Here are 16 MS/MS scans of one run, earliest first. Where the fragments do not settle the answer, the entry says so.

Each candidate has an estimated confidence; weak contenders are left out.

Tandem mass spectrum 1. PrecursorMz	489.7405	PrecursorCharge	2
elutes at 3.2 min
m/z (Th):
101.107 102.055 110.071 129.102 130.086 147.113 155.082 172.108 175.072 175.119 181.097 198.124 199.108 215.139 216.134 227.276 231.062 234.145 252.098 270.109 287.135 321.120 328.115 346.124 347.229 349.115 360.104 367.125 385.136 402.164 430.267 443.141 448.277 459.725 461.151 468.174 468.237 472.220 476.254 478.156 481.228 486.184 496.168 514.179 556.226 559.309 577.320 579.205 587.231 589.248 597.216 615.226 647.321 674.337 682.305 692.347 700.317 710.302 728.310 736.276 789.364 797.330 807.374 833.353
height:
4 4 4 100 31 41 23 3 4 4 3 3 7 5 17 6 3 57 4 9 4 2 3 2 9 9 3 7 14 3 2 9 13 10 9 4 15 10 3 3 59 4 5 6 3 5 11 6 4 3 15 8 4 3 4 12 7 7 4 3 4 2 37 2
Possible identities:
1. (carb)-KDDETLSK: 0.90
Matched intensity: 71%
Bond coverage: 7 of 7
Fragment ions: 101.107 [imm K]; 102.055 [imm E]; 129.102 [y1-H2O]; 130.086 [y1-NH3]; 147.113 [y1]; 172.108 [b1]; 215.139 [internal-TL]; 216.134 [y2-H2O]; 231.062 [internal-DD]; 234.145 [y2]; 270.109 [b2-NH3]; 287.135 [b2]; 328.115 [internal-DET-H2O]; 346.124 [internal-DET]; 347.229 [y3]; 360.104 [internal-DDE]; 385.136 [b3-NH3]; 402.164 [b3]; 430.267 [y4-H2O]; 448.277 [y4]; 461.151 [internal-DDET]; 481.228 [p-NH3(2+)]; 514.179 [b4-NH3]; 559.309 [y5-H2O]; 577.320 [y5]; 615.226 [b5-NH3]; 674.337 [y6-H2O]; 692.347 [y6]; 728.310 [b6-NH3]; 789.364 [y7-H2O]; 807.374 [y7]

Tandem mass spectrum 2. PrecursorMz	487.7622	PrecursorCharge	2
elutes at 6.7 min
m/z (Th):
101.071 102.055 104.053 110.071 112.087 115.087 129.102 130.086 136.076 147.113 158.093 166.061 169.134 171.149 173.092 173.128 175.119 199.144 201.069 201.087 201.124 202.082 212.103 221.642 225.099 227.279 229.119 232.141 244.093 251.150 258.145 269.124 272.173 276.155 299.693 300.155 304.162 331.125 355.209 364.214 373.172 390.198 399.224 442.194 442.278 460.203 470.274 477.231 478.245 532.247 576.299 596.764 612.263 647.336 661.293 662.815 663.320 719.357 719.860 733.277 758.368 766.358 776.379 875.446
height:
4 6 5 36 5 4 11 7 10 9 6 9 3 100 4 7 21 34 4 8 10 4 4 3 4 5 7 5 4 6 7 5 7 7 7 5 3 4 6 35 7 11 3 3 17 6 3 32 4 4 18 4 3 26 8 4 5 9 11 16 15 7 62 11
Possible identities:
1. VVEAVSNEK: 0.99
Matched intensity: 58%
Bond coverage: 8 of 8
Fragment ions: 102.055 [imm E]; 129.102 [y1-H2O]; 130.086 [y1-NH3]; 147.113 [y1]; 171.149 [a2]; 173.092 [internal-EA-CO]; 199.144 [b2]; 201.087 [internal-EA]; 201.124 [internal-VE-CO]; 202.082 [internal-SN]; 229.119 [internal-VE]; 244.093 [internal-NE]; 258.145 [y2-H2O]; 276.155 [y2]; 300.155 [internal-VEA]; 331.125 [internal-SNE]; 373.172 [y3-NH3]; 390.198 [y3]; 399.224 [b4]; 460.203 [y4-NH3]; 477.231 [y4]; 576.299 [y5]; 647.336 [y6]; 758.368 [y7-H2O]; 776.379 [y7]; 875.446 [y8]

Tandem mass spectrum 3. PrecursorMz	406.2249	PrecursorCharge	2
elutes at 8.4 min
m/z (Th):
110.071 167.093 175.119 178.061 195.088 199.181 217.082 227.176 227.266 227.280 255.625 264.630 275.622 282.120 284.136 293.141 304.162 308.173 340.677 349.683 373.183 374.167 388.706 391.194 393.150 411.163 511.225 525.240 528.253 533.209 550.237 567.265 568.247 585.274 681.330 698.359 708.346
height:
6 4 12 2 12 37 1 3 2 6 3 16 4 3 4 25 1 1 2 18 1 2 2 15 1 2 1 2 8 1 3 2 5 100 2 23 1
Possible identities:
1. IIGHSER: 0.99
Matched intensity: 92%
Bond coverage: 6 of 6
Fragment ions: 110.071 [imm H]; 167.093 [internal-GH-CO]; 175.119 [y1]; 195.088 [internal-GH]; 199.181 [a2]; 217.082 [internal-SE]; 227.176 [b2]; 255.625 [y4-H2O(2+)]; 264.630 [y4(2+)]; 282.120 [internal-GHS]; 284.136 [y5-H2O(2+)]; 293.141 [y5(2+)]; 304.162 [y2]; 308.173 [internal-IGH]; 340.677 [y6-H2O(2+)]; 349.683 [y6(2+)]; 373.183 [y3-H2O]; 374.167 [y3-NH3]; 391.194 [y3]; 411.163 [internal-GHSE]; 511.225 [y4-NH3]; 528.253 [y4]; 567.265 [y5-H2O]; 568.247 [y5-NH3]; 585.274 [y5]; 681.330 [y6-NH3]; 698.359 [y6]

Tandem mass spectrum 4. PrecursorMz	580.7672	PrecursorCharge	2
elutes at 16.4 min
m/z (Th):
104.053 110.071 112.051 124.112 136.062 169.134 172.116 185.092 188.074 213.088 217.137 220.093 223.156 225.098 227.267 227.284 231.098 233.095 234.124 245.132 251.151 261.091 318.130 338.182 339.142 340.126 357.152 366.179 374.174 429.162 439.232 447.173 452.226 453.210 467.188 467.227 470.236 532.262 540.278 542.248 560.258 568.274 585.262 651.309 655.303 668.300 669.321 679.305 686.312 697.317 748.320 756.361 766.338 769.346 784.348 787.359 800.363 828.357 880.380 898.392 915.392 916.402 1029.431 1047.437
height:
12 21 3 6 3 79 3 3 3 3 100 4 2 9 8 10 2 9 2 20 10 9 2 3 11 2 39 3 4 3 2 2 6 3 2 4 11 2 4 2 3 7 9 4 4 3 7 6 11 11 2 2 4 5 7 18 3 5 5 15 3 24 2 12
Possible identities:
1. IMETTDLHSN: 0.99
Matched intensity: 65%
Bond coverage: 8 of 9
Fragment ions: 104.053 [imm M]; 110.071 [imm H]; 213.088 [internal-ET-H2O]; 217.137 [a2]; 220.093 [y2]; 223.156 [internal-LH-CO]; 225.098 [internal-HS]; 231.098 [internal-ET]; 233.095 [internal-ME-CO]; 245.132 [b2]; 251.151 [internal-LH]; 261.091 [internal-ME]; 318.130 [internal-TTD]; 338.182 [internal-LHS]; 339.142 [y3-H2O]; 340.126 [y3-NH3]; 357.152 [y3]; 366.179 [internal-DLH]; 374.174 [b3]; 447.173 [internal-ETTD]; 452.226 [y4-H2O]; 453.210 [y4-NH3]; 467.227 [internal-TDLH]; 470.236 [y4]; 585.262 [y5]; 668.300 [y6-H2O]; 686.312 [y6]; 769.346 [y7-H2O]; 787.359 [y7]; 898.392 [y8-H2O]; 916.402 [y8]; 1029.431 [y9-H2O]; 1047.437 [y9]

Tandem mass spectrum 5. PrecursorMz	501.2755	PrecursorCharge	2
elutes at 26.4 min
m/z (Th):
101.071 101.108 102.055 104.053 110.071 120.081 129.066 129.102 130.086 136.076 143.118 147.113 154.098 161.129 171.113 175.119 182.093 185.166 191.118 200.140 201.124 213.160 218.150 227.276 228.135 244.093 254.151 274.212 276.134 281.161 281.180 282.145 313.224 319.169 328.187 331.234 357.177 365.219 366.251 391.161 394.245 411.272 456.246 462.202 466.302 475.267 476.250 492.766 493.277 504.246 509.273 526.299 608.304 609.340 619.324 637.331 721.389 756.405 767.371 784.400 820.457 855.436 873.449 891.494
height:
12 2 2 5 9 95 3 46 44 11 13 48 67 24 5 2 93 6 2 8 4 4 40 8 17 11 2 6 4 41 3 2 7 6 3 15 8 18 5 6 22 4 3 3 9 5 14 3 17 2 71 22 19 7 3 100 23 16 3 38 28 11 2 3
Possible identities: not identified

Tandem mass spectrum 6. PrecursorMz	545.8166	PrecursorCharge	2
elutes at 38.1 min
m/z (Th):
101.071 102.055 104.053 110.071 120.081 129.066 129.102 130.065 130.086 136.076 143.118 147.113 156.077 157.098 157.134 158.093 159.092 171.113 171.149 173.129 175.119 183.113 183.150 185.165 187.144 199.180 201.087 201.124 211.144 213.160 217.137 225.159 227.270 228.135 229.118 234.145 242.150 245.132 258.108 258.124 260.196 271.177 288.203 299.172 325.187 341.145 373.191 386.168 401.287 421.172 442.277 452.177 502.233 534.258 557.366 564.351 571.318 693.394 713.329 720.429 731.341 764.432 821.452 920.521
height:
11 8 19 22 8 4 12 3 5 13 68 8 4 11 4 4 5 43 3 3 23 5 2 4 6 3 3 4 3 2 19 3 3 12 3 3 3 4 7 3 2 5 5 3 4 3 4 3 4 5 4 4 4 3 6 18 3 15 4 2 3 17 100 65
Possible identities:
1. AVVGAEYILR: 0.99
Matched intensity: 69%
Bond coverage: 8 of 9
Fragment ions: 101.071 [internal-GA-CO]; 102.055 [imm E]; 129.066 [internal-GA]; 129.102 [internal-VG-CO]; 136.076 [imm Y]; 143.118 [a2]; 157.098 [internal-VG]; 158.093 [y1-NH3]; 171.113 [b2]; 175.119 [y1]; 201.087 [internal-AE]; 228.135 [internal-VGA]; 258.108 [internal-GAE]; 271.177 [y2-NH3]; 288.203 [y2]; 401.287 [y3]; 421.172 [internal-GAEY]; 564.351 [y4]; 693.394 [y5]; 764.432 [y6]; 821.452 [y7]; 920.521 [y8]

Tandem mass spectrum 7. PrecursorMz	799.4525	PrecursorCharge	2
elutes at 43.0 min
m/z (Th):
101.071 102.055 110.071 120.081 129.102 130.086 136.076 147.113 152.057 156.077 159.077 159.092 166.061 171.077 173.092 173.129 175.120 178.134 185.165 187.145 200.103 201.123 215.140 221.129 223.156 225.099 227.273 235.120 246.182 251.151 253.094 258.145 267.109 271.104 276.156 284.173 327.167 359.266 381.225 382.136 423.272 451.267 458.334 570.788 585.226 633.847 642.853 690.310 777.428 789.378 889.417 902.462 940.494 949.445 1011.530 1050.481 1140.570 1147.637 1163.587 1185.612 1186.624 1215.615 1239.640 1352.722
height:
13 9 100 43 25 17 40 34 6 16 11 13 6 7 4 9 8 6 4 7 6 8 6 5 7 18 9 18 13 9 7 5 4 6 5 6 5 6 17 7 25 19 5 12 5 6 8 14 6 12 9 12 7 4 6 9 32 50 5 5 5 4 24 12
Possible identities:
1. LSLHPTQYAEVLVK: 0.99
Matched intensity: 64%
Bond coverage: 10 of 13
Fragment ions: 101.071 [imm Q]; 102.055 [imm E]; 110.071 [imm H]; 129.102 [y1-H2O]; 130.086 [y1-NH3]; 136.076 [imm Y]; 147.113 [y1]; 173.129 [a2]; 201.123 [b2]; 223.156 [internal-LH-CO]; 235.120 [internal-HP]; 246.182 [y2]; 251.151 [internal-LH]; 327.167 [internal-PTQ]; 359.266 [y3]; 423.272 [a4]; 451.267 [b4]; 458.334 [y4]; 570.788 [b10(2+)]; 633.847 [y11-H2O(2+)]; 642.853 [y11(2+)]; 690.310 [internal-PTQYAE]; 777.428 [b7]; 940.494 [b8]; 1011.530 [b9]; 1140.570 [b10]; 1147.637 [y10]; 1239.640 [b11]; 1352.722 [b12]

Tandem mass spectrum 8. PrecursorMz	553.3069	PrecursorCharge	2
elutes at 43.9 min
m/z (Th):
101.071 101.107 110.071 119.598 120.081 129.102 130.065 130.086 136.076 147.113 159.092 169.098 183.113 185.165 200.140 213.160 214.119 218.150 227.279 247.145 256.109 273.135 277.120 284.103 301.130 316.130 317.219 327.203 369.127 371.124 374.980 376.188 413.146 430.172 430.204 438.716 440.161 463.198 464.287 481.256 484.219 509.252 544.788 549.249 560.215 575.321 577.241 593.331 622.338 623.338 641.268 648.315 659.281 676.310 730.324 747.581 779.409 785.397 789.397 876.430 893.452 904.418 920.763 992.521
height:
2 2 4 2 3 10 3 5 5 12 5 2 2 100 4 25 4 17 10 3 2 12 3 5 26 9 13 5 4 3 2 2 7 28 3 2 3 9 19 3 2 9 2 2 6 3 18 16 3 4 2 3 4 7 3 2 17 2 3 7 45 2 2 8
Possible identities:
1. LVNWEFVAK: 0.99
Matched intensity: 79%
Bond coverage: 8 of 8
Fragment ions: 101.107 [imm K]; 120.081 [imm F]; 129.102 [y1-H2O]; 130.086 [y1-NH3]; 147.113 [y1]; 159.092 [imm W]; 185.165 [a2]; 200.140 [y2-H2O]; 213.160 [b2]; 214.119 [internal-VN]; 218.150 [y2]; 247.145 [internal-FV]; 273.135 [internal-NW-CO]; 277.120 [internal-EF]; 301.130 [internal-NW]; 316.130 [internal-WE]; 317.219 [y3]; 327.203 [b3]; 376.188 [internal-EFV]; 430.172 [internal-NWE]; 438.716 [y7-NH3(2+)]; 463.198 [internal-WEF]; 464.287 [y4]; 544.788 [p-NH3(2+)]; 575.321 [y5-H2O]; 577.241 [internal-NWEF]; 593.331 [y5]; 779.409 [y6]; 789.397 [b6]; 876.430 [y7-NH3]; 893.452 [y7]; 992.521 [y8]

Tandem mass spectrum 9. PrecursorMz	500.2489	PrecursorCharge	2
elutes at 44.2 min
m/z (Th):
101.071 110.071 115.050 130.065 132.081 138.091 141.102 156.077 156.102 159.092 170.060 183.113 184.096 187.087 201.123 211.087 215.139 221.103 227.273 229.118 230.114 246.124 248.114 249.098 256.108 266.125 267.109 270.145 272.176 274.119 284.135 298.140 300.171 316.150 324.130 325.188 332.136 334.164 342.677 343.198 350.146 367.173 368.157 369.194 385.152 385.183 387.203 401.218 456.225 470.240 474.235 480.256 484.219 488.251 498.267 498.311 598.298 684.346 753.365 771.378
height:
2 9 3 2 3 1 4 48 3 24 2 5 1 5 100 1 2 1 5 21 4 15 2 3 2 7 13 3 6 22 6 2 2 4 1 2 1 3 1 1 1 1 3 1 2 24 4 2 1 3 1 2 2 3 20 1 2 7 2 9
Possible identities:
1. DLSWITQH: 0.99
Matched intensity: 87%
Bond coverage: 6 of 7
Fragment ions: 101.071 [imm Q]; 110.071 [imm H]; 156.077 [y1]; 159.092 [imm W]; 201.123 [a2]; 215.139 [internal-IT]; 229.118 [b2]; 230.114 [internal-TQ]; 246.124 [internal-SW-CO]; 256.108 [internal-SW-H2O]; 266.125 [y2-H2O]; 267.109 [y2-NH3]; 272.176 [internal-WI-CO]; 274.119 [internal-SW]; 284.135 [y2]; 298.140 [b3-H2O]; 300.171 [internal-WI]; 316.150 [b3]; 325.188 [internal-ITQ-H2O]; 334.164 [y5-NH3(2+)]; 342.677 [y5(2+)]; 343.198 [internal-ITQ]; 367.173 [y3-H2O]; 368.157 [y3-NH3]; 369.194 [internal-LSW-H2O]; 385.183 [y3]; 387.203 [internal-LSW]; 401.218 [internal-WIT]; 480.256 [y4-H2O]; 484.219 [b4-H2O]; 488.251 [internal-SWIT]; 498.267 [y4]; 684.346 [y5]; 753.365 [y6-H2O]; 771.378 [y6]

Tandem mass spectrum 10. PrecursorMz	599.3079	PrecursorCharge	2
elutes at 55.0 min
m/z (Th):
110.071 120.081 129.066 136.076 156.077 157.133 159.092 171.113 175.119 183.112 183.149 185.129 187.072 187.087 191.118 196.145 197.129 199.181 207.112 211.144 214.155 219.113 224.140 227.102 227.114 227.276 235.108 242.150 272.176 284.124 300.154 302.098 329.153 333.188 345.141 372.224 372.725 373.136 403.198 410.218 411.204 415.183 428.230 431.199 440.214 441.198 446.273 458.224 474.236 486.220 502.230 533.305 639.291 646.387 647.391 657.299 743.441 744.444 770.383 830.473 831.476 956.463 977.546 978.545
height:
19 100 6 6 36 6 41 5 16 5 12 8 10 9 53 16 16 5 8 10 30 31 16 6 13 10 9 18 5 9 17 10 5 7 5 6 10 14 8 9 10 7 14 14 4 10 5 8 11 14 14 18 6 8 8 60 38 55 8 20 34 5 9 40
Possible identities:
1. QLWIPEGFAH: 0.99
Matched intensity: 41%
Bond coverage: 6 of 9
Fragment ions: 110.071 [imm H]; 120.081 [imm F]; 156.077 [y1]; 159.092 [imm W]; 214.155 [a2]; 224.140 [b2-H2O]; 227.114 [y2]; 242.150 [b2]; 284.124 [internal-PEG]; 329.153 [y6(2+)]; 410.218 [b3-H2O]; 411.204 [b3-NH3]; 428.230 [b3]; 431.199 [y4]; 502.230 [internal-PEGFA]; 639.291 [y6-H2O]; 657.299 [y6]; 770.383 [y7]; 956.463 [y8]

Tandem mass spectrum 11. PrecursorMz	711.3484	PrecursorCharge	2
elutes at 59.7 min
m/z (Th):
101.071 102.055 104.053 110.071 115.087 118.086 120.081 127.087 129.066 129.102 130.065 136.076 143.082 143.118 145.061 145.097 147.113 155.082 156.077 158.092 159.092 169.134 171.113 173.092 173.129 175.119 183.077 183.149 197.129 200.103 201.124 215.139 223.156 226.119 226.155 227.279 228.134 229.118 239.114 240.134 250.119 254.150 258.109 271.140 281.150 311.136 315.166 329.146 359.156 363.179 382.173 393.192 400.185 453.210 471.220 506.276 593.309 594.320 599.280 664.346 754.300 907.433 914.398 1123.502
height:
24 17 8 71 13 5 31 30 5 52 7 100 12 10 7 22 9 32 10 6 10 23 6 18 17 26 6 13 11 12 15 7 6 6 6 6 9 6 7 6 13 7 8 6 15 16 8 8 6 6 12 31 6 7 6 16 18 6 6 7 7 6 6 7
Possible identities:
1. EAQAAQWELNYV: 0.90
Matched intensity: 29%
Bond coverage: 7 of 11
Fragment ions: 101.071 [imm Q]; 102.055 [a1]; 118.086 [y1]; 136.076 [imm Y]; 159.092 [imm W]; 173.092 [a2]; 183.077 [b2-H2O]; 271.140 [internal-AQA]; 281.150 [y2]; 311.136 [b3-H2O]; 329.146 [b3]; 382.173 [b4-H2O]; 400.185 [b4]; 453.210 [b5-H2O]; 471.220 [b5]; 599.280 [b6]; 914.398 [b8]

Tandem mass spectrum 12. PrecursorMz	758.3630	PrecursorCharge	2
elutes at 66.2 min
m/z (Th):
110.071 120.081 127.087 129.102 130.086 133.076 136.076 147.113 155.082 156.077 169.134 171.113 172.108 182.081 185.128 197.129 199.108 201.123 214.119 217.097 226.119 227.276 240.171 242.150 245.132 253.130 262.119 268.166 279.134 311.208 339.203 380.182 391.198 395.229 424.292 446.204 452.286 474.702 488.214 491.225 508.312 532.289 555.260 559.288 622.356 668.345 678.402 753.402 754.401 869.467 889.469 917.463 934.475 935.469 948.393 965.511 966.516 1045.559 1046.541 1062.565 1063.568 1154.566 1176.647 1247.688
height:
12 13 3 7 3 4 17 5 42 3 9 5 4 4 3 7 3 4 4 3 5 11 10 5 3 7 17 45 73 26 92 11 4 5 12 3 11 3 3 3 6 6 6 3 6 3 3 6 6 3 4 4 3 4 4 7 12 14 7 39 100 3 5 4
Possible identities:
1. GGVNYLFDNGVTPY: 0.35
Fragment ions: 120.081 [imm F]; 136.076 [imm Y]; 182.081 [y1]; 214.119 [b3]; 279.134 [y2]; 380.182 [y3]; 491.225 [b5]

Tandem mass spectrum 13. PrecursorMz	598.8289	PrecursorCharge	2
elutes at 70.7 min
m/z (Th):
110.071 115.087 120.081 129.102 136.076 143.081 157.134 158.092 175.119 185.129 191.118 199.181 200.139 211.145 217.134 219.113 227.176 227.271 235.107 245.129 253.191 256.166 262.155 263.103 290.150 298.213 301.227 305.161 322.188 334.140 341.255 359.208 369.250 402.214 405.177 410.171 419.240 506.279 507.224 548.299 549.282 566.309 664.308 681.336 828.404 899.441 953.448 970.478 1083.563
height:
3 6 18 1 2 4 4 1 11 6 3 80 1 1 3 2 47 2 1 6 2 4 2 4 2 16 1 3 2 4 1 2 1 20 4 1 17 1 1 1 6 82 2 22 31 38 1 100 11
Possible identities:
1. LLAAFDFPFR: 0.99
Matched intensity: 97%
Bond coverage: 9 of 9
Fragment ions: 115.087 [internal-AA-CO]; 120.081 [imm F]; 143.081 [internal-AA]; 157.134 [internal-LA-CO]; 158.092 [y1-NH3]; 175.119 [y1]; 185.129 [internal-LA]; 191.118 [internal-AF-CO]; 199.181 [a2]; 217.134 [internal-FP-CO]; 219.113 [internal-AF]; 227.176 [b2]; 235.107 [internal-FD-CO]; 245.129 [internal-FP]; 256.166 [internal-LAA]; 263.103 [internal-FD]; 290.150 [internal-AAF]; 298.213 [b3]; 305.161 [y2-NH3]; 322.188 [y2]; 334.140 [internal-AFD]; 341.255 [a4]; 369.250 [b4]; 402.214 [y3-NH3]; 405.177 [internal-AAFD]; 410.171 [internal-FDF]; 419.240 [y3]; 507.224 [internal-FDFP]; 548.299 [y4-H2O]; 549.282 [y4-NH3]; 566.309 [y4]; 664.308 [y5-NH3]; 681.336 [y5]; 828.404 [y6]; 899.441 [y7]; 953.448 [y8-NH3]; 970.478 [y8]; 1083.563 [y9]

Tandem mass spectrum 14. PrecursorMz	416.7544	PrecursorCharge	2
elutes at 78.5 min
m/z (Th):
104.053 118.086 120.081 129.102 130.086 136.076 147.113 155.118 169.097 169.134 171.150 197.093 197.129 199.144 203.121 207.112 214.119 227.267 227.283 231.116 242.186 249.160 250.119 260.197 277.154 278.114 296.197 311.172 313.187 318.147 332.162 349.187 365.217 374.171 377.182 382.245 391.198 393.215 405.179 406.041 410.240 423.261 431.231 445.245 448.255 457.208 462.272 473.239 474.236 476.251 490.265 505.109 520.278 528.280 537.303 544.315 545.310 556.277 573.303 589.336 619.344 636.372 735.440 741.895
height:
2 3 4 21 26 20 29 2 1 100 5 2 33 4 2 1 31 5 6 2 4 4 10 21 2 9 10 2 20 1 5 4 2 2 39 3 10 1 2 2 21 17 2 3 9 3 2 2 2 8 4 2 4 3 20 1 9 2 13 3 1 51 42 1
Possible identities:
1. PVVNYLK: 0.90
Matched intensity: 88%
Bond coverage: 6 of 6
Fragment ions: 129.102 [y1-H2O]; 130.086 [y1-NH3]; 136.076 [imm Y]; 147.113 [y1]; 169.134 [a2]; 171.150 [internal-VV-CO]; 197.129 [b2]; 199.144 [internal-VV]; 214.119 [internal-VN]; 242.186 [y2-H2O]; 249.160 [internal-YL-CO]; 250.119 [internal-NY-CO]; 260.197 [y2]; 277.154 [internal-YL]; 278.114 [internal-NY]; 296.197 [b3]; 313.187 [internal-VVN]; 377.182 [internal-VNY]; 382.245 [a4]; 391.198 [internal-NYL]; 393.215 [b4-NH3]; 410.240 [b4]; 423.261 [y3]; 476.251 [internal-VVNY]; 490.265 [internal-VNYL]; 520.278 [y4-NH3]; 537.303 [y4]; 545.310 [a5]; 556.277 [b5-NH3]; 573.303 [b5]; 619.344 [y5-NH3]; 636.372 [y5]; 735.440 [y6]

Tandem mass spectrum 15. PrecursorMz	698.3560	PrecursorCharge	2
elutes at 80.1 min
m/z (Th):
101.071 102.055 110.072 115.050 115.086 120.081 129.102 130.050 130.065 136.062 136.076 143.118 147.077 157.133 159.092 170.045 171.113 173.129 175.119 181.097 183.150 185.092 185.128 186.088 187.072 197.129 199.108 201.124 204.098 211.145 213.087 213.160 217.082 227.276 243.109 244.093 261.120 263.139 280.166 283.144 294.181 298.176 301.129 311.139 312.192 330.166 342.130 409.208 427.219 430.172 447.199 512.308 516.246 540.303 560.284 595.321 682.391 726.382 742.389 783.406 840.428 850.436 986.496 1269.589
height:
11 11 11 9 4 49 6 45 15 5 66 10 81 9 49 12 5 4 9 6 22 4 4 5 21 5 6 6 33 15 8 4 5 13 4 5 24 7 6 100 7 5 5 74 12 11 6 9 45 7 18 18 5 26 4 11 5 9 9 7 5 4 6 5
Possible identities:
1. YFVPITDLWGGQ: 0.90
Matched intensity: 75%
Bond coverage: 7 of 11
Fragment ions: 101.071 [imm Q]; 115.050 [internal-GG]; 120.081 [imm F]; 130.050 [y1-NH3]; 136.076 [imm Y]; 147.077 [y1]; 159.092 [imm W]; 183.150 [internal-PI-CO]; 186.088 [y2-H2O]; 187.072 [y2-NH3]; 197.129 [internal-VP]; 204.098 [y2]; 211.145 [internal-PI]; 217.082 [internal-TD]; 243.109 [y3-H2O]; 244.093 [y3-NH3]; 261.120 [y3]; 283.144 [a2]; 294.181 [internal-PIT-H2O]; 301.129 [internal-WGG]; 311.139 [b2]; 312.192 [internal-PIT]; 330.166 [internal-ITD]; 427.219 [internal-PITD]; 430.172 [y4-NH3]; 447.199 [y4]; 516.246 [internal-TDLW]; 540.303 [internal-PITDL]; 560.284 [y5]; 726.382 [internal-PITDLW]; 986.496 [y9]

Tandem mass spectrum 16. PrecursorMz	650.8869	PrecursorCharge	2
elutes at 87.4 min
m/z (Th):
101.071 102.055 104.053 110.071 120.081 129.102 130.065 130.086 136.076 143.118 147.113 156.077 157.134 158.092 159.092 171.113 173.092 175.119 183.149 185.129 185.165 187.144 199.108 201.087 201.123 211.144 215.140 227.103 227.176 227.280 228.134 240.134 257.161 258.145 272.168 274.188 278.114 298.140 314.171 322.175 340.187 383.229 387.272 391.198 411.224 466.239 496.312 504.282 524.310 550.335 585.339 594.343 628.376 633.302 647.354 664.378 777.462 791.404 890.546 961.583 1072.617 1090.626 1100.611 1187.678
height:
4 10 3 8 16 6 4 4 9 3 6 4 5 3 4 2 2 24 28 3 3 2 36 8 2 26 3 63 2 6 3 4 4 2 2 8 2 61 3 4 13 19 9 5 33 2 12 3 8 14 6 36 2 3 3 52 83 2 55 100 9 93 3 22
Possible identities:
1. LPEALLNYLVR: 0.99
Matched intensity: 90%
Bond coverage: 10 of 10
Fragment ions: 102.055 [imm E]; 136.076 [imm Y]; 157.134 [internal-AL-CO]; 158.092 [y1-NH3]; 173.092 [internal-EA-CO]; 175.119 [y1]; 183.149 [a2]; 185.129 [internal-AL]; 199.108 [internal-PE-CO]; 201.087 [internal-EA]; 211.144 [b2]; 227.103 [internal-PE]; 227.176 [internal-LL]; 228.134 [internal-LN]; 257.161 [y2-NH3]; 274.188 [y2]; 278.114 [internal-NY]; 298.140 [internal-PEA]; 314.171 [internal-EAL]; 322.175 [b3-H2O]; 340.187 [b3]; 383.229 [a4]; 387.272 [y3]; 391.198 [internal-LNY]; 411.224 [b4]; 496.312 [a5]; 504.282 [internal-LLNY]; 524.310 [b5]; 550.335 [y4]; 585.339 [y10-H2O(2+)]; 594.343 [y10(2+)]; 647.354 [y5-NH3]; 664.378 [y5]; 777.462 [y6]; 890.546 [y7]; 961.583 [y8]; 1072.617 [y9-H2O]; 1090.626 [y9]; 1187.678 [y10]

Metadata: Peptides were produced with trypsin as the protease. These are HCD spectra.